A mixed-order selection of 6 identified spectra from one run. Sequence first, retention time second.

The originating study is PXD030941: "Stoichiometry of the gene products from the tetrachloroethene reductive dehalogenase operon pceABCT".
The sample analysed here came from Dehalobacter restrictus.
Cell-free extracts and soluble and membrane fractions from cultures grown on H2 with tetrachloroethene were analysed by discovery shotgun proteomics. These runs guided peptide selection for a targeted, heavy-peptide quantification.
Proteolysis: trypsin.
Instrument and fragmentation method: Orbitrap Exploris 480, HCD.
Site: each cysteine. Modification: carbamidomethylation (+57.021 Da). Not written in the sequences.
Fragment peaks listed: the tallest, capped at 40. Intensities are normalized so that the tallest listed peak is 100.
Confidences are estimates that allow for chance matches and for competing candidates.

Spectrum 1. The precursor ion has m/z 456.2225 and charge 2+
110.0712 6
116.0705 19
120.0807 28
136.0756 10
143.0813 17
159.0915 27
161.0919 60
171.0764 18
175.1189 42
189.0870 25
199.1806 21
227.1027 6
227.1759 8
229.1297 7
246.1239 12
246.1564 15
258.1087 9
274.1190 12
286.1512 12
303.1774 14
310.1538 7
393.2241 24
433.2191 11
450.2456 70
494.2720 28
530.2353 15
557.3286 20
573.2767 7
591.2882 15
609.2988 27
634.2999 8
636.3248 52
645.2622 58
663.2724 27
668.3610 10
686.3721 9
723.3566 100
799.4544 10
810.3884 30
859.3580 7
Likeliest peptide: TSSWFQR
P(correct): 0.99
Peak identities: [(175.12, "y1"), (303.18, "y2"), (450.25, "y3"), (636.32, "y4"), (723.36, "y5"), (810.39, "y6"), (189.09, "b2"), (286.15, "y2-NH3"), (433.22, "y3-NH3"), (310.15, "y4-NH3++"), (171.08, "b2-H2O"), (258.11, "b3-H2O"), (161.09, "a2"), (246.12, "int SW-CO"), (274.12, "int SW"), (120.08, "immonium F"), (159.09, "immonium W")]
tR = 50.8 min

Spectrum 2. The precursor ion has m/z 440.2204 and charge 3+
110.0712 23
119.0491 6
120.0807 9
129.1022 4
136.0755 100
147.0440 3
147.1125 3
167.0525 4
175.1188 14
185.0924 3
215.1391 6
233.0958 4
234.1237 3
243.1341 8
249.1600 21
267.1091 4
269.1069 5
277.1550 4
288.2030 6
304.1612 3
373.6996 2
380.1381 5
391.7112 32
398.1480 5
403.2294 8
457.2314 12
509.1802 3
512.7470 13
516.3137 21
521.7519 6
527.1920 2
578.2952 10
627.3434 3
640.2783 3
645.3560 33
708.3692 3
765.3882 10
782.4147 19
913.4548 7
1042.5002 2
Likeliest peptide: YLEMHELVER
P(correct): 0.99
Peak identities: [(175.12, "y1"), (304.16, "y2"), (403.23, "y3"), (516.31, "y4"), (645.36, "y5"), (782.41, "y6"), (391.71, "y6++"), (913.45, "y7"), (457.23, "y7++"), (1042.50, "y8"), (521.75, "y8++"), (578.30, "y9++"), (277.16, "b2"), (627.34, "y5-H2O"), (765.39, "y6-NH3"), (512.75, "y8-H2O++"), (249.16, "a2"), (215.14, "int LE-CO"), (243.13, "int LE"), (267.11, "int HE"), (269.11, "int MH"), (380.14, "int EMH-H2O"), (398.15, "int EMH"), (527.19, "int EMHE"), (110.07, "immonium H"), (136.08, "immonium Y")]
tR = 52.8 min

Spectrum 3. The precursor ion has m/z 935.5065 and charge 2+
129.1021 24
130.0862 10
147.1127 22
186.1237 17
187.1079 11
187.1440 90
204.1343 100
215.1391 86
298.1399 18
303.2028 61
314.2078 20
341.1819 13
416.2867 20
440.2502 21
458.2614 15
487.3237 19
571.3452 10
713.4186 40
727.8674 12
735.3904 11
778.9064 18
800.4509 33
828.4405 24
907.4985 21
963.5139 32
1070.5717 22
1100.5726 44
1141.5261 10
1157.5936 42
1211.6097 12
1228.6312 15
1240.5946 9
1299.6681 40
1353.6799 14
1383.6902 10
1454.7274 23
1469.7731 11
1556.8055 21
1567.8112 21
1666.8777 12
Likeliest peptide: TIVSGIAQHYSPEALVGK
P(correct): 0.99
Peak identities: [(147.11, "y1"), (204.13, "y2"), (303.20, "y3"), (416.29, "y4"), (487.32, "y5"), (713.42, "y7"), (800.45, "y8"), (963.51, "y9"), (1100.57, "y10"), (1228.63, "y11"), (1299.67, "y12"), (1469.77, "y14"), (735.39, "y14++"), (1556.81, "y15"), (778.91, "y15++"), (828.44, "y16++"), (215.14, "b2"), (314.21, "b3"), (458.26, "b5"), (571.35, "b6"), (907.50, "b9"), (1070.57, "b10"), (1157.59, "b11"), (1383.69, "b13"), (1454.73, "b14"), (727.87, "b14++"), (1567.81, "b15"), (1666.88, "b16"), (129.10, "y1-H2O"), (130.09, "y1-NH3"), (186.12, "y2-H2O"), (187.11, "y2-NH3"), (1211.61, "y11-NH3"), (440.25, "b5-H2O"), (187.14, "a2"), (298.14, "int PEA")]
tR = 59.8 min

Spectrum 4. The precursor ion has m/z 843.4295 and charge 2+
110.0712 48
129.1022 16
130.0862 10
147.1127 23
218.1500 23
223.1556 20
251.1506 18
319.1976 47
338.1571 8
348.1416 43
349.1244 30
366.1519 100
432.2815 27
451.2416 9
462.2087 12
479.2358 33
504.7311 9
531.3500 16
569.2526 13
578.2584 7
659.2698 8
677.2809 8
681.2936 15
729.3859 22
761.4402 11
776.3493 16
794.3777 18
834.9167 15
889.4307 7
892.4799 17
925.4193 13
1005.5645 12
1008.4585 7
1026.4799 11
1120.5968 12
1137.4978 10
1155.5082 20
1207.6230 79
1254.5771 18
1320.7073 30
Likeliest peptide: NNHISDIMTEVITAK
P(correct): 0.99
Peak identities: [(147.11, "y1"), (218.15, "y2"), (319.20, "y3"), (432.28, "y4"), (531.35, "y5"), (761.44, "y7"), (892.48, "y8"), (1005.56, "y9"), (1120.60, "y10"), (1207.62, "y11"), (1320.71, "y12"), (729.39, "y13++"), (366.15, "b3"), (479.24, "b4"), (681.29, "b6"), (794.38, "b7"), (925.42, "b8"), (1155.51, "b10"), (578.26, "b10++"), (1254.58, "b11"), (129.10, "y1-H2O"), (130.09, "y1-NH3"), (348.14, "b3-H2O"), (349.12, "b3-NH3"), (462.21, "b4-NH3"), (1008.46, "b9-H2O"), (504.73, "b9-H2O++"), (1137.50, "b10-H2O"), (569.25, "b10-H2O++"), (338.16, "a3"), (451.24, "a4"), (834.92, "precursor-NH3++"), (223.16, "int HI-CO"), (251.15, "int HI"), (110.07, "immonium H")]
tR = 63.1 min

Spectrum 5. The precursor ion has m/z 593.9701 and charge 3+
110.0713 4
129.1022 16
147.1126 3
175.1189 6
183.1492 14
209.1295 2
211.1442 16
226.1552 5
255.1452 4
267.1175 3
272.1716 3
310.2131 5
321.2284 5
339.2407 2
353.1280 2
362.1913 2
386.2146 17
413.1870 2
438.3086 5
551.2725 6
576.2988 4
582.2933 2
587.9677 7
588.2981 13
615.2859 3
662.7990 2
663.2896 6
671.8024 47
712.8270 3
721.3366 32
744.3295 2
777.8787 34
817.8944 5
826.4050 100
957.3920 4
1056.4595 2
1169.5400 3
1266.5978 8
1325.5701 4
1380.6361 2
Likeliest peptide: KPIVPSREEENDNPR
P(correct): 0.99
Peak identities: [(175.12, "y1"), (272.17, "y2"), (386.21, "y3"), (615.29, "y5"), (744.33, "y6"), (671.80, "y11++"), (721.34, "y12++"), (777.88, "y13++"), (826.41, "y14++"), (551.27, "y14+++"), (226.16, "b2"), (339.24, "b3"), (438.31, "b4"), (255.15, "y2-NH3"), (1325.57, "y11-NH3"), (662.80, "y11-H2O++"), (663.29, "y11-NH3++"), (712.83, "y12-NH3++"), (817.89, "y14-NH3++"), (209.13, "b2-NH3"), (321.23, "b3-H2O"), (211.14, "b4-NH3++"), (587.97, "precursor-H2O+++"), (588.30, "precursor-NH3+++"), (310.21, "int PIV")]
tR = 35.5 min

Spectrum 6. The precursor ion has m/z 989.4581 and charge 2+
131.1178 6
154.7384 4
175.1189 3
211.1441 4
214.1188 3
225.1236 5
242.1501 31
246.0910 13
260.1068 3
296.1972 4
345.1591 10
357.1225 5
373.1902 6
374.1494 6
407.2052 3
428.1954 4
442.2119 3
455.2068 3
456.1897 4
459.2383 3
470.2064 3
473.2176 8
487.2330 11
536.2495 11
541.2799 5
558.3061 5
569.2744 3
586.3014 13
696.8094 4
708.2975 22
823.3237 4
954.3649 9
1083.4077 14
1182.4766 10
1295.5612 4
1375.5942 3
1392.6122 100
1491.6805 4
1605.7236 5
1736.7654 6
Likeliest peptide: IQMNVPLVEMDGDEMTR
P(correct): 0.99
Peak identities: [(175.12, "y1"), (407.21, "y3"), (536.25, "y4"), (708.30, "y6"), (823.32, "y7"), (954.36, "y8"), (1083.41, "y9"), (1182.48, "y10"), (1295.56, "y11"), (1392.61, "y12"), (696.81, "y12++"), (1491.68, "y13"), (1605.72, "y14"), (1736.77, "y15"), (242.15, "b2"), (373.19, "b3"), (487.23, "b4"), (586.30, "b5"), (1375.59, "y12-NH3"), (225.12, "b2-NH3"), (470.21, "b4-NH3"), (569.27, "b5-NH3"), (459.24, "a4"), (558.31, "a5"), (211.14, "int PL"), (214.12, "int NV"), (246.09, "int MN"), (260.11, "int QM"), (345.16, "int MNV"), (374.15, "int QMN"), (442.21, "int MNVP"), (473.22, "int QMNV")]
tR = 67.0 min